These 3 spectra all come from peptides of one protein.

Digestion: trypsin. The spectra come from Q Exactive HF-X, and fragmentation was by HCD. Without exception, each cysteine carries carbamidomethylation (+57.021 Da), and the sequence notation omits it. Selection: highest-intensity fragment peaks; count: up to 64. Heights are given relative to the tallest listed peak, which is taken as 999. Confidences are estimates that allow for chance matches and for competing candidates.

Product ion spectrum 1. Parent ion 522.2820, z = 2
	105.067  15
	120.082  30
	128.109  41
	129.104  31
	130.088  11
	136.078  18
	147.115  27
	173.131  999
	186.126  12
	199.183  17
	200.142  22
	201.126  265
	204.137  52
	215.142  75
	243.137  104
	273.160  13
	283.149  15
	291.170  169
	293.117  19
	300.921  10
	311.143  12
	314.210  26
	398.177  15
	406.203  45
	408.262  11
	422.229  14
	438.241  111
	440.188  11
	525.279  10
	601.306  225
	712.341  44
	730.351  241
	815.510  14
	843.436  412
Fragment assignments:
| m/z | ion |
|---|---|
| 173.131 | a2 |
| 843.436 | y7 |
| 201.126 | b2 |
| 730.351 | y6 |
| 601.306 | y5 |
| 291.170 | y3 |
| 438.241 | y4 |
| 243.137 | int IE |
| 215.142 | int IE-CO |
| 204.137 | y2 |
| 406.203 | int IEY |
| 712.341 | y6-H2O |
| 129.104 | y1-H2O |
| 120.082 | imm(F) |
| 147.115 | y1 |
| 314.210 | b3 |
| 293.117 | int EY |
| 136.078 | imm(Y) |
| 283.149 | int YF-CO |
| 398.177 | int YFS |
| 273.160 | y3-H2O |
| 186.126 | y2-H2O |
| 311.143 | int YF |
| 440.188 | int EYF |
| 130.088 | y1-NH3 |
Best hit: SIIEYFSGK (prob. 99%)

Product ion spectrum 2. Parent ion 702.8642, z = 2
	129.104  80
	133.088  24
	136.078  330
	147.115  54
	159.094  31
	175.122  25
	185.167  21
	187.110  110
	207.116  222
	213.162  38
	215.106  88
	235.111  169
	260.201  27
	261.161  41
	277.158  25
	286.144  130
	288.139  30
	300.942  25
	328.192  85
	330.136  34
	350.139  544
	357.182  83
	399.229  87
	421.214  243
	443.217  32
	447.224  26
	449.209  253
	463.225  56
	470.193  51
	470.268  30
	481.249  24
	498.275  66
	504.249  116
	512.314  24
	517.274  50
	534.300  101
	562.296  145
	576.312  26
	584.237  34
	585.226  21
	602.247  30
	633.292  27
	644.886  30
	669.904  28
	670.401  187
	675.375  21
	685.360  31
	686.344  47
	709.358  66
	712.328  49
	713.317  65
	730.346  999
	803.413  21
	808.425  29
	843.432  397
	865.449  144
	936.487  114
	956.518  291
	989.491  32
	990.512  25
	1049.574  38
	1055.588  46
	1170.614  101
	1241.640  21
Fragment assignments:
| m/z | ion |
|---|---|
| 730.346 | y7 |
| 350.139 | b3 |
| 843.432 | y8 |
| 136.078 | imm(Y) |
| 956.518 | y9 |
| 449.209 | b4 |
| 421.214 | a4 |
| 207.116 | a2 |
| 235.111 | b2 |
| 562.296 | b5 |
| 286.144 | int ADV |
| 504.249 | y5 |
| 187.110 | int DV-CO |
| 534.300 | a5 |
| 1170.614 | y11 |
| 215.106 | int DV |
| 399.229 | int ADVI |
| 328.192 | int DVI |
| 129.104 | y1-H2O |
| 713.317 | y7-NH3 |
| 147.115 | y1 |
| 470.193 | int PEGGE |
| 1055.588 | y10 |
| 261.161 | y2 |
| 213.162 | int VI |
| 584.237 | int PEGGEN |
| 633.292 | y6 |
| 447.224 | y4 |
| 185.167 | int VI-CO |
| 675.375 | b6 |
Best hit: YADVIIPEGGENK (prob. 99%)

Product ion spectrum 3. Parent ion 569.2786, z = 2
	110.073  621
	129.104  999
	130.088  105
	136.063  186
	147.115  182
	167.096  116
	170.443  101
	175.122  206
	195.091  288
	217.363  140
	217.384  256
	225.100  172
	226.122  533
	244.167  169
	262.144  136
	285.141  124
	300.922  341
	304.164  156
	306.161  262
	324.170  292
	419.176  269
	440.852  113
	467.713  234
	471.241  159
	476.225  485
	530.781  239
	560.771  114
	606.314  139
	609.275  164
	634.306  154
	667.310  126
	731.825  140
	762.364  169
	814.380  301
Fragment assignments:
| m/z | ion |
|---|---|
| 110.073 | imm(H) |
| 476.225 | y7 2+ |
| 814.380 | y6 |
| 324.170 | b3 |
| 306.161 | b3-H2O |
| 467.713 | y7-NH3 2+ |
| 762.364 | b6 |
| 471.241 | b4 |
| 634.306 | b5 |
| 606.314 | a5 |
| 262.144 | y2 |
| 667.310 | y5 |
| 560.771 | precursor-NH3 2+ |
Best hit: VSHFYQNKD (prob. 99%)

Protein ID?
Uridine kinase (udk, A0A1D2KAC8, Brochothrix thermosphacta).

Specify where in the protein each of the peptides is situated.
SIIEYFSGK (24-32), YADVIIPEGGENK (179-191), VSHFYQNKD (201-209).

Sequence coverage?
Coverage = 31/209 residues = 15%.